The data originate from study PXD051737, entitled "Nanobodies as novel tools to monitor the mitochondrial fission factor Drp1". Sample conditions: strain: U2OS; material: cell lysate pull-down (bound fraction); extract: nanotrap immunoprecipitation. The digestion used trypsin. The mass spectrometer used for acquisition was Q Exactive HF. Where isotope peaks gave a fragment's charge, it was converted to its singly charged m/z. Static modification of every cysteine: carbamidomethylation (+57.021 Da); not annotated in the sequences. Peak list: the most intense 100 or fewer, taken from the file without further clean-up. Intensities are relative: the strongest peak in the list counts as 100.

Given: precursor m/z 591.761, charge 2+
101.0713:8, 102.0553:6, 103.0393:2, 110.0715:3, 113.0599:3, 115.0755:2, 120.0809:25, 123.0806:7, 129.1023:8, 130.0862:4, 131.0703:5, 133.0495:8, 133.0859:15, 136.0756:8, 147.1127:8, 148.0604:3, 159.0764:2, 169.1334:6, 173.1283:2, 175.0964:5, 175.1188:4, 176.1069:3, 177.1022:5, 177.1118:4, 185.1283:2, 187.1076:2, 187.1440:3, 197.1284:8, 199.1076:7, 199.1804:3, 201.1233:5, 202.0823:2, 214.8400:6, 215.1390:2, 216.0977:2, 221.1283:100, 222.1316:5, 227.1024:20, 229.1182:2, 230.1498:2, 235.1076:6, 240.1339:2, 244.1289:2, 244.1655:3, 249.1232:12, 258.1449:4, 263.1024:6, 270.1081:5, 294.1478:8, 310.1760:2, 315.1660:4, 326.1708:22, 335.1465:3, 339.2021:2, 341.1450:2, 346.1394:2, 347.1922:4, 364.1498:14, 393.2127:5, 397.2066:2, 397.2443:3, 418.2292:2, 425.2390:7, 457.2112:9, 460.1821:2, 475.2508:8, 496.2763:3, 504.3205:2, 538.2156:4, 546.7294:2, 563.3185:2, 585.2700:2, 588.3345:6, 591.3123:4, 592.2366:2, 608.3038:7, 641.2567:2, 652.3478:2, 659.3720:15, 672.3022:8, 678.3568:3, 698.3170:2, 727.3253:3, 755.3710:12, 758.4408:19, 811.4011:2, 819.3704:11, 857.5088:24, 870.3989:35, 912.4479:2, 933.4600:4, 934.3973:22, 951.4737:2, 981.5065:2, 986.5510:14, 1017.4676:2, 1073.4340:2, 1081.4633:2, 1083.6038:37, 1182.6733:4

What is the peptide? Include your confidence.
TFDFSQYM(ox)K
Match probability: 99%
Not ruled out: none close

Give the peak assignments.
221.13 is a2, 870.40 is y7-CH4SO, 120.08 is immonium F, 934.40 is y7, 364.15 is b3, 249.12 is b2, 755.37 is y6-CH4SO, 819.37 is y6, 457.21 is y3, 136.08 is immonium Y, 294.15 is y2, 101.07 is immonium Q, 672.30 is y5, 129.10 is y1-H2O, 147.11 is y1, 608.30 is y5-CH4SO, 222.13 is a2 iso1, 393.21 is y3-CH4SO, 130.09 is y1-NH3, 1017.47 is y8-CH4SO, 1081.46 is y8, 585.27 is y4, 346.14 is b3-H2O, 230.15 is y2-CH4SO